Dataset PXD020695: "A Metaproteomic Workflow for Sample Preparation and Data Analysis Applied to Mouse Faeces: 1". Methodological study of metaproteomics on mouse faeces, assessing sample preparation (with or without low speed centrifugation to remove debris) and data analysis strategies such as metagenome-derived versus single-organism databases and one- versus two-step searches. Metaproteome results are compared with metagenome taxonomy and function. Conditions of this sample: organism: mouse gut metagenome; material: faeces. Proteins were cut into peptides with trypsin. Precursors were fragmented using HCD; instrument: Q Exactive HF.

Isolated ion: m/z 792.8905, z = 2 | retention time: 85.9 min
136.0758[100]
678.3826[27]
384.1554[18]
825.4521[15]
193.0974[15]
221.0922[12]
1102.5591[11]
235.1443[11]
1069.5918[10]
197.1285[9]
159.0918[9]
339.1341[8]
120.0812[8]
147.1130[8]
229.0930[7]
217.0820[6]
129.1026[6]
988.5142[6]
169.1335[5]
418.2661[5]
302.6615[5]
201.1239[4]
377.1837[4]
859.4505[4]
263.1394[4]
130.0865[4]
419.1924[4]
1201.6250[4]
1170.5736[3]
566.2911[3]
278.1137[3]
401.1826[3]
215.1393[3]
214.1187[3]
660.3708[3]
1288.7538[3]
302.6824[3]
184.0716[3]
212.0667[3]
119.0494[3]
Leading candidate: GYYVNYFPYGTIK 99%
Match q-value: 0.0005; Order not fixed by the main ion series: G1-Y2, P8-Y9, G10-I12
Interpreted peaks:
imm F	120.08
y_1-H2O	129.10
y_1-NH3	130.09
imm Y	136.08
y_1	147.11
a_2	193.10
internal TI-H2O	197.13
internal VN	214.12
internal TI	215.14
b_2	221.09
internal YV-CO	235.14
internal YV	263.14
internal NY	278.11
internal YVN	377.18
b_3	384.16
y_4	418.27
internal PYGT	419.19
y_6-H2O	660.37
y_6	678.38
y_7	825.45
y_8	988.51
y_9	1102.56
y_10	1201.63